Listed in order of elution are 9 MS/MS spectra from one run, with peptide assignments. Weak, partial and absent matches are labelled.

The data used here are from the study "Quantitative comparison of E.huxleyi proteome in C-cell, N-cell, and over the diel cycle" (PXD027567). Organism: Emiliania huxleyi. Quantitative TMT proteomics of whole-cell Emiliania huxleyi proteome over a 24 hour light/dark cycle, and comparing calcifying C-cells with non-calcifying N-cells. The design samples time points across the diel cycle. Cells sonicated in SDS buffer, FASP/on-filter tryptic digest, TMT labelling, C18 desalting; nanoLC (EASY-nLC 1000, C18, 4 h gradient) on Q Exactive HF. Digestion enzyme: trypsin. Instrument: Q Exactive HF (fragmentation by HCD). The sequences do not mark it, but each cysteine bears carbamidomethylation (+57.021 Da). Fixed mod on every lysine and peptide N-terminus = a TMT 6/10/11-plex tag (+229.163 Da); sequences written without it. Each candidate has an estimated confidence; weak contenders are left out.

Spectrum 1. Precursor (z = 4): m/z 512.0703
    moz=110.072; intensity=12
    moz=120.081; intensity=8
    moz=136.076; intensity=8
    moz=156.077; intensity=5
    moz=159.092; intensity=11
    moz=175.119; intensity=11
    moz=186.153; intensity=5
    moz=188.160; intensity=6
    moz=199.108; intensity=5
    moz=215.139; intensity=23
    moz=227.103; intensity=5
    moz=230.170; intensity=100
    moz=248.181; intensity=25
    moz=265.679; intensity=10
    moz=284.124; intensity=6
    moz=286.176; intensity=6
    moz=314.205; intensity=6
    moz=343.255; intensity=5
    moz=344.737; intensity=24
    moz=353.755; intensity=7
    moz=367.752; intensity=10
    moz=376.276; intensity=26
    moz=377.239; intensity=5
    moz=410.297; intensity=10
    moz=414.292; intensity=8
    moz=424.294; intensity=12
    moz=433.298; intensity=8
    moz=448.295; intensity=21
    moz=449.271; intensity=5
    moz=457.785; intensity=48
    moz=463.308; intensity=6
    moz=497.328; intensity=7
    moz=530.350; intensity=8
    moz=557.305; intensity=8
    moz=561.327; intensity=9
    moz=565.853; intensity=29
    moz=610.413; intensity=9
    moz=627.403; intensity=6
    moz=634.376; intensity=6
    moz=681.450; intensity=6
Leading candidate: FKLPADPEGVRK with an M+1 precursor, secure
Modifications: only the fixed ones
Monoisotopic mass: 2043.2449 Da
Share of listed intensity explained: 51%
Precursor neutral mass: 2044.252 Da (M+1 peak)
Residues the ladder does not order: P4-D6, P7-E8, G9-R11
Ion assignments:
  120.081 imm F
  230.170 tag ion
  284.124 int PAD
  344.737 y4^2+
  367.752 b2^2+
  376.276 y1
  377.239 b1
  424.294 b3^2+
  449.271 y6-17^2+
  457.785 y6^2+
  565.853 b6^2+

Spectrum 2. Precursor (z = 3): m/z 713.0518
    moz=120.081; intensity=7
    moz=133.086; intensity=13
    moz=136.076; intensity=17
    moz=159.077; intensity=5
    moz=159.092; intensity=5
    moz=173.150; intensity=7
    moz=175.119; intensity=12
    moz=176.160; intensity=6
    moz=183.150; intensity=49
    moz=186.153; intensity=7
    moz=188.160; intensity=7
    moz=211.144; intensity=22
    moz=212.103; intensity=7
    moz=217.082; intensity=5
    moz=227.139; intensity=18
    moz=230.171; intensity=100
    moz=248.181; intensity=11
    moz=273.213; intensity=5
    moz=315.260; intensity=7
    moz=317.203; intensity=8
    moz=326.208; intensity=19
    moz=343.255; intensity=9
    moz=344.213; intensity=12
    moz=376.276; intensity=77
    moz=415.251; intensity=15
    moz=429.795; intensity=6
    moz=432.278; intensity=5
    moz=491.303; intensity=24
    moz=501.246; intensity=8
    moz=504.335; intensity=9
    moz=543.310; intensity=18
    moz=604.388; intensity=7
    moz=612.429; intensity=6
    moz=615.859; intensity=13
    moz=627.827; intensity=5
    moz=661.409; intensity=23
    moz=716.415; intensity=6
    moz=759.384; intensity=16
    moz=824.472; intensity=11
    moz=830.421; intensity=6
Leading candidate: NAQTDANGTPLYGIDK with an M+1 precursor, secure
Modifications: only the fixed ones
Monoisotopic mass: 2135.1264 Da
Share of listed intensity explained: 53%
Precursor neutral mass: 2136.134 Da (M+1 peak)
Residues the ladder does not order: T4-D5, N7-L11
Ion assignments:
  136.076 imm Y
  230.171 tag ion
  344.213 b1
  376.276 y1
  415.251 b2
  491.303 y2
  543.310 b3
  604.388 y3
  661.409 y4
  759.384 b5
  824.472 y5
  830.421 b6

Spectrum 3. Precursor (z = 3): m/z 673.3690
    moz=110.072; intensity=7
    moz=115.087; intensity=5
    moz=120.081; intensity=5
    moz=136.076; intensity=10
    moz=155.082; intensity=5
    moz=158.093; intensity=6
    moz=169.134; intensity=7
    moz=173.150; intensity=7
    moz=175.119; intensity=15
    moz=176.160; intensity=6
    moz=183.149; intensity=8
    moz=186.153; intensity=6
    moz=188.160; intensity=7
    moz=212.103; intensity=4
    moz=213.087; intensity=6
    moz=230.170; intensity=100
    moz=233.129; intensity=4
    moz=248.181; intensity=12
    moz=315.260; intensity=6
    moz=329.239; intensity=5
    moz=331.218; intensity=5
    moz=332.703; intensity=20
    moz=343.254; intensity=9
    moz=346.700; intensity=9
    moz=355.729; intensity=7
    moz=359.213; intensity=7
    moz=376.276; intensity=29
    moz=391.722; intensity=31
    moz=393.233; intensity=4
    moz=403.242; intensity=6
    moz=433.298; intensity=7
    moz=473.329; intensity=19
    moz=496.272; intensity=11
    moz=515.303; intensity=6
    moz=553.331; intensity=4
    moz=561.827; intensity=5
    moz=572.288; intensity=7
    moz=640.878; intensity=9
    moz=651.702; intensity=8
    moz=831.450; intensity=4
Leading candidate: TM[Oxidation]RPDQIVLVNLCGR with an M+1 precursor, uncertain
Precursor neutral mass: 2017.085 Da (M+1 peak)
Ion assignments:
  158.093 y1-17
  175.119 y1
  230.170 tag ion
  331.218 b1
  651.702 precursor-64^3+
  831.450 y7

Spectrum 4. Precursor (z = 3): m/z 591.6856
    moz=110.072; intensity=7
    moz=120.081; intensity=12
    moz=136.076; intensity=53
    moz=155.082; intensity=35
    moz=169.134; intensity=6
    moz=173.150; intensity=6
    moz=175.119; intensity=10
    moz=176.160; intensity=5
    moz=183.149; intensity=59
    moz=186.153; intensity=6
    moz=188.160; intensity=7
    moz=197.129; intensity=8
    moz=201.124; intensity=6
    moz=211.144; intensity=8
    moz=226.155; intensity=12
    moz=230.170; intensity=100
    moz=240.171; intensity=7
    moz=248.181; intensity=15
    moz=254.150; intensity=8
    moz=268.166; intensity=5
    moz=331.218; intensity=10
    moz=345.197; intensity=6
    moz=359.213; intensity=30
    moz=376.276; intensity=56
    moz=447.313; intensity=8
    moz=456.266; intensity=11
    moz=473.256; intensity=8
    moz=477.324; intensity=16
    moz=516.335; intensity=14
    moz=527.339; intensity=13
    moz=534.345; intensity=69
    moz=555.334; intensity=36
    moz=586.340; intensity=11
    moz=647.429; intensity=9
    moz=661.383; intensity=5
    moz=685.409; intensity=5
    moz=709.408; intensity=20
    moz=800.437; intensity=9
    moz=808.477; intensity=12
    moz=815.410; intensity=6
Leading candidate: EPVPGVYGPIGTK with an M+1 precursor, secure
Modifications: only the fixed ones
Monoisotopic mass: 1771.0286 Da
Share of listed intensity explained: 79%
Precursor neutral mass: 1772.035 Da (M+1 peak)
Residues the ladder does not order: P4-G5, Y7-P9
Ion assignments:
  136.076 imm Y
  155.082 int PG
  169.134 int PV-28
  183.149 int PI-28
  197.129 int PV
  211.144 int PI
  230.170 tag ion
  254.150 int VPG
  268.166 int GPI
  331.218 a1
  359.213 b1
  376.276 y1
  456.266 b2
  477.324 y2
  516.335 y3-18
  527.339 a3
  534.345 y3
  555.334 b3
  647.429 y4
  709.408 b5
  808.477 b6

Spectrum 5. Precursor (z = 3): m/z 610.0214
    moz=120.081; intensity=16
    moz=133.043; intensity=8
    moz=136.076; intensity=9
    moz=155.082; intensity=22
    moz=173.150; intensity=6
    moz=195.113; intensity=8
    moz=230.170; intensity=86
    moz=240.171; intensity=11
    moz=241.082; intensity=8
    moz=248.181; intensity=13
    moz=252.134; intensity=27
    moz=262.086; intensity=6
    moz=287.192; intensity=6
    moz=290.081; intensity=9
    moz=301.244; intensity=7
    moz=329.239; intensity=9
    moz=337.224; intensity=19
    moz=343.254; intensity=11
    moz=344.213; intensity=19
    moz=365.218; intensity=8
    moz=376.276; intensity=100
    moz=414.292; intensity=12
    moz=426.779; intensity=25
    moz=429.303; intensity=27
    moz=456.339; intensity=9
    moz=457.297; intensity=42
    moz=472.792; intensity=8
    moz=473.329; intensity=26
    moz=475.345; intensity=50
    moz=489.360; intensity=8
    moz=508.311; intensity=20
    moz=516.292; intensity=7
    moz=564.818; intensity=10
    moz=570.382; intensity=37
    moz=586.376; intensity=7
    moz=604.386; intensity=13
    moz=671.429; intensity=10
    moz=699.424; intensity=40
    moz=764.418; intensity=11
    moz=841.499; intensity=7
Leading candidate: GGILEPPGICEVK with an M+1 precursor, secure
Modifications: only the fixed ones
Monoisotopic mass: 1826.0378 Da
Share of listed intensity explained: 71%
Precursor neutral mass: 1827.042 Da (M+1 peak)
Residues the ladder does not order: P7-I9
Ion assignments:
  133.043 imm C(cam)
  155.082 int PG
  195.113 int PP
  230.170 tag ion
  252.134 int PPG
  262.086 int CE-28
  287.192 b1
  290.081 int CE
  344.213 b2
  365.218 int PPGI
  376.276 y1
  429.303 a3
  457.297 b3
  475.345 y2
  516.292 y7^2+
  564.818 y8^2+
  570.382 b4
  586.376 y3-18
  604.386 y3
  671.429 a5
  699.424 b5
  764.418 y4

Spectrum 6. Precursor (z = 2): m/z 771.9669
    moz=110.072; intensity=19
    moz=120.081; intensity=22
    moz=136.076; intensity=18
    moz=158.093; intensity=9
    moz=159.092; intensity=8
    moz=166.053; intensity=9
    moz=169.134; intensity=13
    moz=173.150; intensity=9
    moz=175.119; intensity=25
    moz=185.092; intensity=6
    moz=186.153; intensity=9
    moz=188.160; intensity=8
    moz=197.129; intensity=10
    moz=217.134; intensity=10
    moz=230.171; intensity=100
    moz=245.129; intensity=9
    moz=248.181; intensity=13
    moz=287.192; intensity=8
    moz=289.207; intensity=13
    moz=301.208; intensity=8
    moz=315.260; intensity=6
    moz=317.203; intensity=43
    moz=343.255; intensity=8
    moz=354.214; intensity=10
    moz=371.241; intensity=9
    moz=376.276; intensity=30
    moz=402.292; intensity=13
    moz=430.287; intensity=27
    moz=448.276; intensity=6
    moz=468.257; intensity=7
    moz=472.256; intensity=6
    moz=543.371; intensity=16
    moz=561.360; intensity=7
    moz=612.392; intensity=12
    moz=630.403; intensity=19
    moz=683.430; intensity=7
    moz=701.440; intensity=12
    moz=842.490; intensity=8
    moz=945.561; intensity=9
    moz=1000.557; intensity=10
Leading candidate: SILSAPFINPVR, secure
Modifications: only the fixed ones
Monoisotopic mass: 1541.9133 Da
Share of listed intensity explained: 71%
Precursor neutral mass: 1541.919 Da
Peptide ends: one end was not made by the enzyme
Residues the ladder does not order: P6-F7, I8-N9, P10-V11
Ion assignments:
  120.081 imm F
  158.093 y1-17
  169.134 int PV-28
  175.119 y1
  197.129 int PV
  217.134 int PF-28
  230.171 tag ion
  245.129 int PF
  289.207 a1
  317.203 b1
  354.214 y3-17
  371.241 y3
  402.292 a2
  430.287 b2
  468.257 y4-17
  472.256 int PFIN
  543.371 b3
  612.392 b4-18
  630.403 b4
  683.430 b5-18
  701.440 b5
  842.490 y7
  945.561 b7
  1000.557 y9

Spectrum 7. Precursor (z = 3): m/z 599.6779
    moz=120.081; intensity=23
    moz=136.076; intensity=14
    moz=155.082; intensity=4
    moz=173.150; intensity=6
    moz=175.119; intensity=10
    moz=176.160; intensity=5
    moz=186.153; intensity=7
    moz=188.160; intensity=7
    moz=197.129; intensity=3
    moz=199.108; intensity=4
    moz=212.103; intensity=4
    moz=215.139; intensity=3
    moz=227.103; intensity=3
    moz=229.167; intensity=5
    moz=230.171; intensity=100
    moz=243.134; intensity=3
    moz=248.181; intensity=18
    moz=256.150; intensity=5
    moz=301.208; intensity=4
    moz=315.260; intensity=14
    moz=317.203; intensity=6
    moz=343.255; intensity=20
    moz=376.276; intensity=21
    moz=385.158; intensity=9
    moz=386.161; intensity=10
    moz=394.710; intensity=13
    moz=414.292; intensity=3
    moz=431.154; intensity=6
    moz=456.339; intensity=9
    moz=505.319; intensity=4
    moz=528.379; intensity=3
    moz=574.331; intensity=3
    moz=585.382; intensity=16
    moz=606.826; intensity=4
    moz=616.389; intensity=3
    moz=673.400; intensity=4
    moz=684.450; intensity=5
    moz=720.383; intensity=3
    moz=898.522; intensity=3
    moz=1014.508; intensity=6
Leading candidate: ILEVVPEGGFEK with a sodium ion in place of a proton (+21.982 Da) (unlocalised), probable
Precursor neutral mass: 1796.012 Da
Ion assignments:
  120.081 imm F
  230.171 tag ion
  315.260 a1
  343.255 b1
  376.276 y1
  394.710 y5^2+
  456.339 b2
  585.382 b3
  606.826 y9^2+
  684.450 b4
  1014.508 y7

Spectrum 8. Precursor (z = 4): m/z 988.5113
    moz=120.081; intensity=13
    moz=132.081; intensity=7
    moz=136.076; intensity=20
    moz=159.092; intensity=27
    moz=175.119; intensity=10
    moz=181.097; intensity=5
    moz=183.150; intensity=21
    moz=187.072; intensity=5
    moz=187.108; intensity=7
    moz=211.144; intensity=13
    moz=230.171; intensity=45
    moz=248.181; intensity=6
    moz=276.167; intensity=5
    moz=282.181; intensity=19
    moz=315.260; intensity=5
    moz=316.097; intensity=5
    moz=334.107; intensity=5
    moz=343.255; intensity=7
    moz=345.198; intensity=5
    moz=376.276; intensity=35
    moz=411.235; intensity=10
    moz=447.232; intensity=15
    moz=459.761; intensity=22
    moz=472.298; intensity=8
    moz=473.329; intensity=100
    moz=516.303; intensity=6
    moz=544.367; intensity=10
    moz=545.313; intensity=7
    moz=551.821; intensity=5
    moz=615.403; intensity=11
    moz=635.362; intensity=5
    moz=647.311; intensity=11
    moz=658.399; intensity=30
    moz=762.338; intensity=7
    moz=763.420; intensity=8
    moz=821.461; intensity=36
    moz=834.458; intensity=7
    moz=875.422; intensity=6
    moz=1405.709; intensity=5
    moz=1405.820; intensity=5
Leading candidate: DVTLYPIALSWSPTAAGAQTDAM[Oxidation]EVEGEADAAPK with an M+1 precursor, uncertain
Precursor neutral mass: 3950.016 Da (M+1 peak)
Ion assignments:
  136.076 imm Y
  159.092 imm W
  183.150 int PI-28
  187.072 int DA
  211.144 int PI
  230.171 tag ion
  282.181 int PIA
  334.107 int DAM[Oxidation]
  345.198 b1
  376.276 y1
  473.329 y2
  544.367 y3
  545.313 b3
  615.403 y4
  658.399 b4
  821.461 b5

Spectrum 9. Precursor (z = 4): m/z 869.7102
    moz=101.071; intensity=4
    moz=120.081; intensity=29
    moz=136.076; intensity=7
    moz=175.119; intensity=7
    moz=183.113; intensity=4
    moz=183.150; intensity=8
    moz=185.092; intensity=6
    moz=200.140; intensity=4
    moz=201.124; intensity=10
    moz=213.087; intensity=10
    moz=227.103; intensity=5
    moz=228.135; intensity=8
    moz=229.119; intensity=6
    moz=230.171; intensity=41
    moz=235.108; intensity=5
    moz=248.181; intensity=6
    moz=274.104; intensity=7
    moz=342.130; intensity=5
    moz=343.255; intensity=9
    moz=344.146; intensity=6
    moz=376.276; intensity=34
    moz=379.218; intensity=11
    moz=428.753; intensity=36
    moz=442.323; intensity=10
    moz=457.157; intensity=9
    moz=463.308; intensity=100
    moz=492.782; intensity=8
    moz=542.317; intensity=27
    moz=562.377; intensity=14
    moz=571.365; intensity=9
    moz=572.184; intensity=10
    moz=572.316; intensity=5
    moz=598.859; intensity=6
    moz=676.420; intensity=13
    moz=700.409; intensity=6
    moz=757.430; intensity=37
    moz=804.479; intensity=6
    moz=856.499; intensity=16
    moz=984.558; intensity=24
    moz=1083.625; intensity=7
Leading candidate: LVEEGVQVLAFSADLGQPDEDDIQNVSK with an M+2 precursor, probable
Modifications: only the fixed ones
Monoisotopic mass: 3472.7979 Da
Share of listed intensity explained: 78%
Precursor neutral mass: 3474.812 Da (M+2 peak)
Residues the ladder does not order: L9-I23
Ion assignments:
  101.071 imm Q
  120.081 imm F
  185.092 int PD-28
  200.140 int VQ-28
  201.124 int VE-28
  213.087 int PD
  228.135 int VQ
  229.119 int VE
  230.171 tag ion
  235.108 int FS
  274.104 int SAD
  342.130 int PDE
  343.255 b1
  344.146 int DDI
  376.276 y1
  442.323 b2
  457.157 int PDED
  463.308 y2
  562.377 y3
  571.365 b3
  572.184 int PDEDD
  676.420 y4
  700.409 b4
  757.430 b5
  804.479 y5
  856.499 b6
  984.558 b7
  1083.625 b8